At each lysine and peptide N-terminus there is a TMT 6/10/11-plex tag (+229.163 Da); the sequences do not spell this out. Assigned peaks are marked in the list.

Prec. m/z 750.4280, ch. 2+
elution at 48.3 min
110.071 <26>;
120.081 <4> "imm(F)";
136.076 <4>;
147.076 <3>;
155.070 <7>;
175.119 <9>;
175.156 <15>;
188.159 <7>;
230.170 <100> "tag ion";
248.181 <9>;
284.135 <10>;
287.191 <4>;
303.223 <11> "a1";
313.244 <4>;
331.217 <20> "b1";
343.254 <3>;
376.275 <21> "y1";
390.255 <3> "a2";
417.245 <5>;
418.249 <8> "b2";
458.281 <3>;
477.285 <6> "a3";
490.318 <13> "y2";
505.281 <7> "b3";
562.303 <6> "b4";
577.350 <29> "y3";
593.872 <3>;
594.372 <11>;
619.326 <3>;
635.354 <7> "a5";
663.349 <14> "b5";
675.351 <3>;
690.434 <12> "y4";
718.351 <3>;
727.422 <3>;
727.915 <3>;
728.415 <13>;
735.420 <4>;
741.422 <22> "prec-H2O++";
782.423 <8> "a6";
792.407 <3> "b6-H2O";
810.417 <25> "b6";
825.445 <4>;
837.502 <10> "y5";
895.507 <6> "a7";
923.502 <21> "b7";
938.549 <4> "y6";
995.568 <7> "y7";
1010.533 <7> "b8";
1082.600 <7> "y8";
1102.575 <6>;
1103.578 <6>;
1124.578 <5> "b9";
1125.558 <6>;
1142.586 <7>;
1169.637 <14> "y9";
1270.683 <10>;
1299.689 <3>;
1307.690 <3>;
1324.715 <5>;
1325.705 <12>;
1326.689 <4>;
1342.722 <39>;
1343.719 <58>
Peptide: TSSGTFISNK, probability 0.99
PTMs: only the fixed ones
Molecular formula: C60[13C]8H112N14[15N]2O21
Precursor mass error: +1.2 ppm
Matched intensity: 56%
Species: Plasmodium falciparum

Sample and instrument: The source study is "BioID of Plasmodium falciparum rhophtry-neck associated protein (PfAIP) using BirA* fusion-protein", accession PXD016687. The sample was sourced from Plasmodium falciparum. Experimental condition: material: schizont-infected erythrocytes; genotype: PfAIP-2xFKBP-GFP with mCherry-FRB-BirA* ligase; extract: streptavidin enrichment of biotinylated proteins; method: TMT labelling, nanoLC-MS/MS Q Exactive Plus, positive DDA; mixed samples: rapalog-treated and untreated. Protease used: trypsin.